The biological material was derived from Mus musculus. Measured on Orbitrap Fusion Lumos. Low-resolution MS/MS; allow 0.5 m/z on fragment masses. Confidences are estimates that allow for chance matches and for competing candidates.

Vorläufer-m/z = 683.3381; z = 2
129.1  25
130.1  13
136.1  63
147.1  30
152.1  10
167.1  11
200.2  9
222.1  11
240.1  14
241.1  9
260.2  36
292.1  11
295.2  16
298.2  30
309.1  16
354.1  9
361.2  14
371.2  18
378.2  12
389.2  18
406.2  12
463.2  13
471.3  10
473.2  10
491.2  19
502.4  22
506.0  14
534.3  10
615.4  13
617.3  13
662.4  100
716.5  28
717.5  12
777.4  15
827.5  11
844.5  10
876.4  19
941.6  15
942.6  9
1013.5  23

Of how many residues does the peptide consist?
11 residues long.

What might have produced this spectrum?
EQS[Phospho]PQTLLELK 99%

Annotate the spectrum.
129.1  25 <y1-H2O>
130.1  13 <none>
136.1  63 <none>
147.1  30 <y1>
152.1  10 <none>
167.1  11 <none>
200.2  9 <none>
222.1  11 <none>
240.1  14 <b2-H2O>
241.1  9 <none>
260.2  36 <y2>
292.1  11 <none>
295.2  16 <none>
298.2  30 <none>
309.1  16 <none>
354.1  9 <none>
361.2  14 <none>
371.2  18 <y3-H2O>
378.2  12 <none>
389.2  18 <y3>
406.2  12 <none>
463.2  13 <none>
471.3  10 <y8++>
473.2  10 <none>
491.2  19 <none>
502.4  22 <y4>
506.0  14 <y9-H3PO4++>
534.3  10 <none>
615.4  13 <y5>
617.3  13 <none>
662.4  100 <none>
716.5  28 <y6>
717.5  12 <y6 isotope>
777.4  15 <none>
827.5  11 <y7-NH3>
844.5  10 <y7>
876.4  19 <none>
941.6  15 <y8>
942.6  9 <y8 isotope>
1013.5  23 <none>

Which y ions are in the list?
y1, y2, y3, y4, y5, y6, y7 and y8.